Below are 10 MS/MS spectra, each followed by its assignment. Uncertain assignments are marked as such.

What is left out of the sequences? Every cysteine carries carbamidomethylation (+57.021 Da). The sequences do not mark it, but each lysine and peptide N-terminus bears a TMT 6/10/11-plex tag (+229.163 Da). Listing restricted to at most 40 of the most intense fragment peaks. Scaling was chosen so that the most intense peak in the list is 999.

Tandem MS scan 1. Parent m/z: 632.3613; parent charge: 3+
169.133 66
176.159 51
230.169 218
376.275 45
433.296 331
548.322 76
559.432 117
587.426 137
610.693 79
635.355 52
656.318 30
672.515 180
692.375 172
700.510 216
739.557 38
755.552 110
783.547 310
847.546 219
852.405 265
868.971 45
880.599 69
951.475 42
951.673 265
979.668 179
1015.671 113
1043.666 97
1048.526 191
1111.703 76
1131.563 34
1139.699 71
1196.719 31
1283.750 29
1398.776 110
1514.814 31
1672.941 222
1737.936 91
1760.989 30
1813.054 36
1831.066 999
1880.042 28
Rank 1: KLM(ox)PVCGSDGK
ID confidence: 0.99
Molecular formula: C73[13C]12H146N17[15N]3O23S2 | Cleavages seen: 10 of 10 | Source protein: Kazal-like domain-containing protein (NEMVEDRAFT_v1g652, A7S7C8) | Organism: Nematostella vectensis | Order taken from the database: none
Peak assignments: 376.275 (y1); 433.296 (y2); 548.322 (y3); 635.355 (y4); 692.375 (y5); 852.405 (y6); 951.475 (y7); 1048.526 (y8); 587.426 (b1); 700.510 (b2); 847.546 (b3); 1043.666 (b5); 1131.563 (y9-CH4SO); 783.547 (b3-CH4SO); 880.599 (b4-CH4SO); 979.668 (b5-CH4SO); 1139.699 (b6-CH4SO); 1196.719 (b7-CH4SO); 1283.750 (b8-CH4SO); 1398.776 (b9-CH4SO); 559.432 (a1); 672.515 (a2); 1015.671 (a5); 230.169 (whole tag)

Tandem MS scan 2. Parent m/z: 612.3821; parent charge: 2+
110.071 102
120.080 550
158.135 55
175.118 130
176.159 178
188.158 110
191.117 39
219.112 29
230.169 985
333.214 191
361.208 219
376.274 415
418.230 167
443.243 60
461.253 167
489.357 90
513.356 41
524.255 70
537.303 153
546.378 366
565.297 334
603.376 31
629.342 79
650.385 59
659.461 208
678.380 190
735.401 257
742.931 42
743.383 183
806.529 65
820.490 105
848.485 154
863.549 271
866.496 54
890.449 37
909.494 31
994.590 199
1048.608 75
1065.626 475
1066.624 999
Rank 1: MVFAGIK
ID confidence: 0.75
Other possibilities: anything else, 0.25
Peak assignments: 376.274 (y1); 489.357 (y2); 546.378 (y3); 863.549 (y6); 361.208 (b1); 678.380 (b4); 735.401 (b5); 848.485 (b6); 333.214 (a1); 650.385 (a4); 820.490 (a6); 603.376 (p-H2O++); 120.080 (F immonium); 230.169 (whole tag)

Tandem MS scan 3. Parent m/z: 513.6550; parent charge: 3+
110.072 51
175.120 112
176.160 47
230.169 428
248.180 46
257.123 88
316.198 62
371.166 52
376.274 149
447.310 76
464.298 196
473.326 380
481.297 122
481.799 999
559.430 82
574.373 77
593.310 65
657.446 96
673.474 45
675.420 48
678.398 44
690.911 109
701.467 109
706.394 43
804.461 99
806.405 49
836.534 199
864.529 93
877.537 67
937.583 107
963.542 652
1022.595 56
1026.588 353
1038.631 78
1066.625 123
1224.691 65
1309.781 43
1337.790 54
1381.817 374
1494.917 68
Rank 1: KNYTTPK
ID confidence: 0.99
Molecular formula: C62[13C]12H122N13[15N]3O18 | Cleavages seen: 5 of 6 | Source protein: Ubiquitin-ribosomal protein eS31 fusion protein (NEMVEDRAFT_v1g159364, A7RJ25) | Organism: Nematostella vectensis | Order taken from the database: K1-N2
Peak assignments: 376.274 (y1); 473.326 (y2); 574.373 (y3); 675.420 (y4); 701.467 (b2); 864.529 (b3); 1066.625 (b5); 559.430 (a1); 673.474 (a2); 836.534 (a3); 1038.631 (a5); 230.169 (whole tag)

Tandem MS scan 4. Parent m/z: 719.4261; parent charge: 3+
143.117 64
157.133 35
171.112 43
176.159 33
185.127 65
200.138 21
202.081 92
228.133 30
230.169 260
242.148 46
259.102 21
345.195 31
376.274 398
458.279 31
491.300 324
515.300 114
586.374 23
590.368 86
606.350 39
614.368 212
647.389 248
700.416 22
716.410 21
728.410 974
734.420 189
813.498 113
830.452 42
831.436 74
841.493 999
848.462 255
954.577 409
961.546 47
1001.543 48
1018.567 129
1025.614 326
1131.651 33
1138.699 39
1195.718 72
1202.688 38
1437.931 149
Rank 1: DLGVNIIALGINSGVDK
ID confidence: 0.99
Molecular formula: C90[13C]8H168N22[15N]2O29 | Cleavages seen: 16 of 16 | Source protein: Uncharacterized protein (NEMVEDRAFT_v1g207976, A7S7G8) | Organism: Nematostella vectensis | Order taken from the database: none
Peak assignments: 376.274 (y1); 491.300 (y2); 590.368 (y3); 647.389 (y4); 734.420 (y5); 848.462 (y6); 961.546 (y7); 1018.567 (y8); 1131.651 (y9); 1202.688 (y10); 345.195 (b1); 458.279 (b2); 515.300 (b3); 614.368 (b4); 728.410 (b5); 841.493 (b6); 954.577 (b7); 1025.614 (b8); 1138.699 (b9); 1195.718 (b10); 716.410 (y5-H2O); 830.452 (y6-H2O); 831.436 (y6-NH3); 1001.543 (y8-NH3); 586.374 (a4); 700.416 (a5); 813.498 (a6); 143.117 (internal LG-CO); 157.133 (internal IA-CO); 171.112 (internal LG); 185.127 (internal IA); 200.138 (internal NI-CO); 202.081 (internal NS); 228.133 (internal NI); 242.148 (internal ALG); 259.102 (internal NSG); 230.169 (whole tag)

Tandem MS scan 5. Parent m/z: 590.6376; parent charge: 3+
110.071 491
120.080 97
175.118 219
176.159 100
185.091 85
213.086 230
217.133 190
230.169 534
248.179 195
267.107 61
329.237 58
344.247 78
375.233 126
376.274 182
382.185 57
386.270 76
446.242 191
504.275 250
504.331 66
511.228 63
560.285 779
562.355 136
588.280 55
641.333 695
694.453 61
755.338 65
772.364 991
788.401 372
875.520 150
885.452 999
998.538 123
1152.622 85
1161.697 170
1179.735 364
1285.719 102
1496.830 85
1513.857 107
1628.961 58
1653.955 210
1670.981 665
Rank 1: SENPDLPFHEVTR
ID confidence: 0.99
Molecular formula: C75[13C]4H121N20[15N]O25 | Cleavages seen: 9 of 12 | Source protein: HMG box domain-containing protein (NEMVEDRAFT_v1g105457, A7S5L8) | Organism: Nematostella vectensis | Order taken from the database: S1-E2, P4-D5, V11-T12
Peak assignments: 175.118 (y1); 375.233 (y3); 504.275 (y4); 641.333 (y5); 788.401 (y6); 998.538 (y8); 446.242 (b2); 560.285 (b3); 772.364 (b5); 885.452 (b6); 755.338 (b5-NH3); 185.091 (internal PD-CO); 213.086 (internal PD); 267.107 (internal HE); 382.185 (internal PFH); 511.228 (internal PFHE); 110.071 (H immonium); 120.080 (F immonium); 230.169 (whole tag)

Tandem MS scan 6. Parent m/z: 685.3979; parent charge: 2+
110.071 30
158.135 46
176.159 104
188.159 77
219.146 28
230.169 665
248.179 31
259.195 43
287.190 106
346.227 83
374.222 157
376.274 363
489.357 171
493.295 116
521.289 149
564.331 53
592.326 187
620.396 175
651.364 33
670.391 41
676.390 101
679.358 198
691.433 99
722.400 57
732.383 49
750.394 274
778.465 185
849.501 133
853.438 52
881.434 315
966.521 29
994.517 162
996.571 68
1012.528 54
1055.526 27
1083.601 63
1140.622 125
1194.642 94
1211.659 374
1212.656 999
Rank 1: GSFASAMLK
ID confidence: 0.99
Molecular formula: C56[13C]8H106N12[15N]2O16S | Cleavages seen: 8 of 8 | Source protein: Integrin alpha-2 domain-containing protein (NEMVEDRAFT_v1g238305, A7RHH6) | Organism: Nematostella vectensis | Order taken from the database: none
Peak assignments: 376.274 (y1); 489.357 (y2); 620.396 (y3); 691.433 (y4); 778.465 (y5); 849.501 (y6); 996.571 (y7); 1083.601 (y8); 287.190 (b1); 374.222 (b2); 521.289 (b3); 592.326 (b4); 679.358 (b5); 750.394 (b6); 881.434 (b7); 994.517 (b8); 732.383 (b6-H2O); 259.195 (a1); 493.295 (a3); 564.331 (a4); 651.364 (a5); 722.400 (a6); 853.438 (a7); 966.521 (a8); 676.390 (p-H2O++); 230.169 (whole tag)

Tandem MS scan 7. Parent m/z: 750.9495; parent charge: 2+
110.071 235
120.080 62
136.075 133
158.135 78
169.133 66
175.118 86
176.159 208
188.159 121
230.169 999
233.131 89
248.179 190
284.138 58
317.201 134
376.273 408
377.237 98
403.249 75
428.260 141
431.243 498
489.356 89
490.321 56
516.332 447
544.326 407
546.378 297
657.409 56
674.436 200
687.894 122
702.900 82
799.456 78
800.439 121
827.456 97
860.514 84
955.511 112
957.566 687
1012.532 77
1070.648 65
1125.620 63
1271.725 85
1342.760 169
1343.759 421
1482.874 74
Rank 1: SNLPWQGLK
ID confidence: 0.99
Molecular formula: C64[13C]8H115N15[15N]2O17 | Cleavages seen: 8 of 8 | Source protein: non-specific serine/threonine protein kinase (NEMVEDRAFT_v1g159193, A7RIM1) | Organism: Nematostella vectensis | Order taken from the database: none
Peak assignments: 376.273 (y1); 489.356 (y2); 546.378 (y3); 674.436 (y4); 860.514 (y5); 957.566 (y6); 1070.648 (y7); 317.201 (b1); 431.243 (b2); 544.326 (b3); 827.456 (b5); 955.511 (b6); 1012.532 (b7); 1125.620 (b8); 657.409 (y4-NH3); 403.249 (a2); 516.332 (a3); 799.456 (a5); 284.138 (internal PW); 230.169 (whole tag)

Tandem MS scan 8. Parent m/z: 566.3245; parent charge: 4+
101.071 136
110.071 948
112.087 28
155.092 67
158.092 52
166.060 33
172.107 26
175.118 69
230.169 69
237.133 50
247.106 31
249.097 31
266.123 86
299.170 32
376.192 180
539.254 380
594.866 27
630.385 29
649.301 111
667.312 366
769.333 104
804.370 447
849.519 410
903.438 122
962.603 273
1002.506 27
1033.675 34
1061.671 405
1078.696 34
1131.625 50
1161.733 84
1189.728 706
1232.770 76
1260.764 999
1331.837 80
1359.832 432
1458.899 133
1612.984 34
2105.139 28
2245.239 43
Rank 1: FKDIVQAVVHQYGSGR
ID confidence: 0.99
Molecular formula: C97[13C]8H166N26[15N]2O27 | Cleavages seen: 11 of 15 | Source protein: VWFA domain-containing protein (NEMVEDRAFT_v1g207953, A7S7E3) | Organism: Nematostella vectensis | Order taken from the database: F1-D3, G13-G15
Peak assignments: 175.118 (y1); 376.192 (y4); 539.254 (y5); 667.312 (y6); 804.370 (y7); 903.438 (y8); 1002.506 (y9); 849.519 (b3); 962.603 (b4); 1061.671 (b5); 1189.728 (b6); 1260.764 (b7); 1359.832 (b8); 1458.899 (b9); 158.092 (y1-NH3); 649.301 (y6-H2O); 1033.675 (a5); 1161.733 (a6); 1232.770 (a7); 1331.837 (a8); 237.133 (internal VH); 266.123 (internal HQ); 299.170 (internal VQA); 101.071 (Q immonium); 110.071 (H immonium); 112.087 (R-NH3 immonium); 230.169 (whole tag)

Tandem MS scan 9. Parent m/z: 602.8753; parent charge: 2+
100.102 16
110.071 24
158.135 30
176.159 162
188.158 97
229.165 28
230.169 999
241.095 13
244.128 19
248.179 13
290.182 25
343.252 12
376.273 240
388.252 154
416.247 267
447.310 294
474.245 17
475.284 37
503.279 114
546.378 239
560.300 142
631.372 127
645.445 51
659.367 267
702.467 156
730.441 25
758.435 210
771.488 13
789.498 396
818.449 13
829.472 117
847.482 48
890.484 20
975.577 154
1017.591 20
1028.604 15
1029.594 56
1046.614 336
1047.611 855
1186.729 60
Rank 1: WSGVVAK
ID confidence: 0.99
Molecular formula: C51[13C]8H95N11[15N]2O13 | Cleavages seen: 6 of 6 | Source protein: Uncharacterized protein (NEMVEDRAFT_v1g241950, A7S0B2) | Organism: Nematostella vectensis | Order taken from the database: none
Peak assignments: 376.273 (y1); 447.310 (y2); 546.378 (y3); 645.445 (y4); 702.467 (y5); 789.498 (y6); 416.247 (b1); 503.279 (b2); 560.300 (b3); 659.367 (b4); 758.435 (b5); 829.472 (b6); 771.488 (y6-H2O); 388.252 (a1); 475.284 (a2); 631.372 (a4); 730.441 (a5); 244.128 (internal SGV); 230.169 (whole tag)

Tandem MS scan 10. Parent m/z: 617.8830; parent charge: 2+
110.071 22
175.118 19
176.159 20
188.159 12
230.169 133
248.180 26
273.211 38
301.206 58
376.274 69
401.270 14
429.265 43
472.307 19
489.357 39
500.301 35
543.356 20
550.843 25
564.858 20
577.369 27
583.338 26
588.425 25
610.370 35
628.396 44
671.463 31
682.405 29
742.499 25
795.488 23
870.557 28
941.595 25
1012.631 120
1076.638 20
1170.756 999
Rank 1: AQAM(ox)VLK
ID confidence: 0.99
Molecular formula: C49[13C]8H101N11[15N]2O14S | Cleavages seen: 6 of 6 | Source protein: DBF4-type domain-containing protein (NEMVEDRAFT_v1g212050, A7SGR8) | Organism: Nematostella vectensis | Order taken from the database: none
Peak assignments: 376.274 (y1); 489.357 (y2); 588.425 (y3); 301.206 (b1); 429.265 (b2); 500.301 (b3); 671.463 (y4-CH4SO); 742.499 (y5-CH4SO); 870.557 (y6-CH4SO); 583.338 (b4-CH4SO); 682.405 (b5-CH4SO); 795.488 (b6-CH4SO); 273.211 (a1); 401.270 (a2); 472.307 (a3); 230.169 (whole tag)

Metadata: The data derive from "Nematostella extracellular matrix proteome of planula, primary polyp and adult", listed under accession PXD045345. The analysed material came from Nematostella vectensis. The protease here was trypsin. Acquisition instrument: Q Exactive.